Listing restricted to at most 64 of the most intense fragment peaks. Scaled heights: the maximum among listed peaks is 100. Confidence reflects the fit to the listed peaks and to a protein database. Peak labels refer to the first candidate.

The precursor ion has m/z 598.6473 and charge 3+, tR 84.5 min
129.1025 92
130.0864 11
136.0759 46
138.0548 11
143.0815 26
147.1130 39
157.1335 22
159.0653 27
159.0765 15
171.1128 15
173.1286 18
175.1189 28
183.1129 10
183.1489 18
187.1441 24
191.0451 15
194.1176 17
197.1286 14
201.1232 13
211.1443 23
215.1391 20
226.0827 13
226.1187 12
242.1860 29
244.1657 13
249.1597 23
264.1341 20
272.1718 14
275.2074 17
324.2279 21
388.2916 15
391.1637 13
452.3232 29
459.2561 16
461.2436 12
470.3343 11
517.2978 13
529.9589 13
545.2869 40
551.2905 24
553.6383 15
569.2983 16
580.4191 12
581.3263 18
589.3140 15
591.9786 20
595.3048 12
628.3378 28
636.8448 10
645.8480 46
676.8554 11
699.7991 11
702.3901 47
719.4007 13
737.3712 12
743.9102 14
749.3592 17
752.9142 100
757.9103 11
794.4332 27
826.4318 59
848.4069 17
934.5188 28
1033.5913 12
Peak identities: 147.1130 = y(1) +K | 934.5188 = y(8) | 1033.5913 = y(9) +V | 517.2978 = y(9)(2+) | 581.3263 = y(10)(2+) +Q | 645.8480 = y(11)(2+) +E | 702.3901 = y(12)(2+) +I | 752.9142 = y(13)(2+) +T | 826.4318 = y(14)(2+) +M[Oxidation] | 551.2905 = y(14)(3+) | 143.0815 = b(2) +AA | 391.1637 = b(4) +M[Oxidation]T | 129.1025 = y(1)-H2O | 130.0864 = y(1)-NH3 | 636.8448 = y(11)-H2O(2+) | 743.9102 = y(13)-H2O(2+) | 794.4332 = y(14)-CH4SO(2+) | 226.1187 = b(3)-CH4SO
Peptide matches:
#1 AAM[Oxidation]TIEQVSKTEQLTK (prob. 99%)
Modifications: oxidation on M3; Matched intensity: 42%; Bond coverage: 8 of 15; Residues the ladder does not order: S9-T15

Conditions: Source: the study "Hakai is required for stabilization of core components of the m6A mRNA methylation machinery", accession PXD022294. The material is from Drosophila melanogaster. Sample details: strain: S2R+; material: cells; genotype: control knockdown (lacZ dsRNA). The peptides come from proteins digested with trypsin. The measurements used Q Exactive Plus as the mass spectrometer and HCD for fragmentation.